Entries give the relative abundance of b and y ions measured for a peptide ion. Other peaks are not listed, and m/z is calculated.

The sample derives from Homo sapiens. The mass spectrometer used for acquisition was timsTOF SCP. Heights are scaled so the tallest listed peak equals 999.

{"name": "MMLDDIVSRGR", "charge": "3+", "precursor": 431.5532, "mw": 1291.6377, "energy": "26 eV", "x": [232.140,263.088,344.217,388.242,401.730,459.244,475.274,515.786,574.342,581.306,687.426,719.310,802.453], "intensity": [539,240,400,275,395,375,410,859,190,999,45,200,205], "annotation": ["y2","b2","y6^2","y3","y7^2","y8^2","y4","y9^2","y5","y10^2","y6","b6","y7"]}

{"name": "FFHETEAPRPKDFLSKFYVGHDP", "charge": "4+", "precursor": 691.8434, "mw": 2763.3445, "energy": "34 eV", "x": [231.098,295.144,344.158,368.156,417.693,425.178,432.203,481.740,524.246,525.256,558.267,561.246,606.793,655.332,662.293,687.310,728.354,776.893,791.336,834.378,858.431,862.373,962.473,965.994,1049.505], "intensity": [691,409,530,644,442,610,858,248,295,329,590,543,496,999,74,382,838,362,235,355,329,168,255,322,154], "annotation": ["y2","b2","y6^2","y3","y7^2","y4","b3","y8^2","y5","y9^2","b9^2","b4","b10^2","y11^2","b5","y6","b12^2","y13^2","b6","y7","b14^2","b7","y8","b16^2","y9"]}

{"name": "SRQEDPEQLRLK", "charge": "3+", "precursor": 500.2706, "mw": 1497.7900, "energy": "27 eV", "x": [244.140,260.197,308.638,416.298,442.272,501.242,529.382,564.306,616.269,628.336,657.441,786.483,842.364], "intensity": [281,226,226,281,589,125,117,183,999,133,449,199,160], "annotation": ["b2","y2","b5^2","y3","y7^2","b4","y4","y9^2","b5","y10^2","y5","y6","b7"]}

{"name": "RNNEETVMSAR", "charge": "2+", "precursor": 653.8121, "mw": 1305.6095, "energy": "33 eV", "x": [333.188,385.194,643.279,744.327,843.396,1036.473,1132.505], "intensity": [999,494,484,474,103,577,340], "annotation": ["y3","b3","b5","b6","b7","y9","b10"]}

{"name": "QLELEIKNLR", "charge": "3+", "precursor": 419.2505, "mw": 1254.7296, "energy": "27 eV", "x": [288.203,322.216,402.246,443.279,507.801,530.341,564.343,643.425,772.468,885.552,1014.594], "intensity": [313,539,646,132,328,999,353,250,206,225,250], "annotation": ["y2","y5^2","y3","y7^2","y8^2","y4","y9^2","y5","y6","y7","y8"]}

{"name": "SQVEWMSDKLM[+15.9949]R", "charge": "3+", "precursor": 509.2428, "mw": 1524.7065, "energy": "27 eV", "x": [216.098,315.166,383.200,435.238,448.720,541.760,563.333,606.281,655.815,678.360,765.392,848.361,896.433,1082.512], "intensity": [514,485,653,574,524,811,673,999,761,326,386,89,455,356], "annotation": ["b2","b3","y6^2","y3","y7^2","y8^2","y4","y9^2","y10^2","y5","y6","b7","y7","y8"]}

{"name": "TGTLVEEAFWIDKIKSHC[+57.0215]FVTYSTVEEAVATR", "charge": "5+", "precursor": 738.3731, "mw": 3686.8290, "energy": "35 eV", "x": [260.124,276.167,347.204,373.208,446.272,472.277,517.309,601.319,646.352,713.365,730.362,775.394,786.899,801.399,802.422,874.463,978.515,1099.549], "intensity": [317,145,475,269,538,531,999,62,510,579,69,813,751,165,138,503,76,517], "annotation": ["b3","y2","y3","b4","y4","b5","y5","b6","y6","y13^2","b7","y7","y14^2","b8","b14^2","y8","b17^2","y19^2"]}

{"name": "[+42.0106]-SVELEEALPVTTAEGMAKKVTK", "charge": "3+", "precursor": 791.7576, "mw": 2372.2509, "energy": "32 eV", "x": [229.118,248.160,347.229,358.161,471.245,475.324,582.326,600.288,603.419,632.850,674.456,729.330,730.911,787.453,800.367,805.496,822.971,862.518,887.493,913.451,952.014,991.560,1008.556,1062.598,1073.077,1163.645,1264.693], "intensity": [263,138,125,999,411,196,127,426,19,127,93,129,271,114,77,47,368,54,222,129,222,95,80,52,103,19,47], "annotation": ["b2","y2","y3","b3","b4","y4","y11^2","b5","y5","y12^2","y6","b6","y14^2","y15^2","b7","y7","y16^2","y8","y17^2","b8","y18^2","y9","y19^2","y10","y20^2","y11","y12"]}

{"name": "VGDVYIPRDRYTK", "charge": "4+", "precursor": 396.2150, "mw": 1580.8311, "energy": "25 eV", "x": [411.224,450.751,468.257,534.256,606.330,655.864,682.352,838.453,935.506], "intensity": [728,685,814,571,999,685,571,557,328], "annotation": ["y3","b8^2","y7^2","b5","y9^2","y10^2","y5","y6","y7"]}